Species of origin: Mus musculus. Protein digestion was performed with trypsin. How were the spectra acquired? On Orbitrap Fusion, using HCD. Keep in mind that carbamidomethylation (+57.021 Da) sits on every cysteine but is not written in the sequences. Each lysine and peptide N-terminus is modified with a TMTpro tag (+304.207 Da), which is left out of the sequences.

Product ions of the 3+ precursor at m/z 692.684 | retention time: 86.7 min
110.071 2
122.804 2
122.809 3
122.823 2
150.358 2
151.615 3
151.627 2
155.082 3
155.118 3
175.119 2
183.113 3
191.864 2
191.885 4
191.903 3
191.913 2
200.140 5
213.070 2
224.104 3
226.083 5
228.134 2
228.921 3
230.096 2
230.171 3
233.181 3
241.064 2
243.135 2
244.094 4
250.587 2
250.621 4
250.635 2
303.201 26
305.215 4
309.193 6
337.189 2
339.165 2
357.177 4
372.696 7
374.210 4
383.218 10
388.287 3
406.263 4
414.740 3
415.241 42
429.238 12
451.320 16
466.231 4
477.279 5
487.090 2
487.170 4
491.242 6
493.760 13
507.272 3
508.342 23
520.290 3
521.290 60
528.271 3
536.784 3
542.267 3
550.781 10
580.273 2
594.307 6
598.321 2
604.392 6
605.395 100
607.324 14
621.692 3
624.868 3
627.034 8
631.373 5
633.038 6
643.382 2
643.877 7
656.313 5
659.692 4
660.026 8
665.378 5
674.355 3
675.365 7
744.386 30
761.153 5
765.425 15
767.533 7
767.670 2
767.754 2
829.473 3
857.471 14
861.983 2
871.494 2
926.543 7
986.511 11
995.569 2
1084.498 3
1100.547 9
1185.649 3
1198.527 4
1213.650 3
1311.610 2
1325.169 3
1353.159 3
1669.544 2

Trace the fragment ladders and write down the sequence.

Precursor: m/z 692.684; charge: 3+; neutral mass: 2075.030 Da.

y series from the C-terminal end, starting value H2O + H+ (19.018):
y1 451.320: +432.302 = K(+304.21)
y2 508.342: +57.022 = G
y3 605.395: +97.053 = P
y4 765.425: +160.030 = C(+57.02)
The gap from the last y ion to the whole peptide (MH+) is 1310.61, which corresponds to an open gap

b ladder (N-terminus first), start = proton (1.007):
b1 406.263: +405.256 = T with the terminal +304.21
b2 521.290: +115.027 = D
b4 675.365: +154.075 = possibly G + P
b ion 1084.498: +409.133 = an open gap
b ion 1198.527: +114.029 = N
b ion 1311.610: +113.083 = L/I

Together the steps give TD[154.075 Da][409.133 Da]NLCPGK, with each open stretch written as its mass. Mass does not tell L from I, so L stands for either.

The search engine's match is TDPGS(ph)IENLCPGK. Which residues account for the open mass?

154.075: PG, 154.074 by calculation
409.133: S(ph)IE, 409.125 by calculation
Calculated mass 2075.026 Da; observed 2075.030 Da.

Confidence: high
Fragment annotation: 155.082 = int(PG), 200.140 = int(NL-28), 226.083 = int(EN-18), 228.134 = int(NL), 243.135 = int(IE), 244.094 = int(EN), 303.201 = y_3^2+, 305.215 = intact tag, 339.165 = int(IEN-18), 357.177 = int(IEN), 383.218 = y_4^2+, 406.263 = b_1, 451.320 = y_1, 508.342 = y_2, 521.290 = b_2, 605.395 = y_3, 660.026 = parent-98^3+, 675.365 = b_4, 744.386 = b_5-98, 765.425 = y_4, 857.471 = b_6-98, 986.511 = b_7-98, 1084.498 = b_7, 1100.547 = b_8-98, 1198.527 = b_8, 1213.650 = b_9-98, 1311.610 = b_9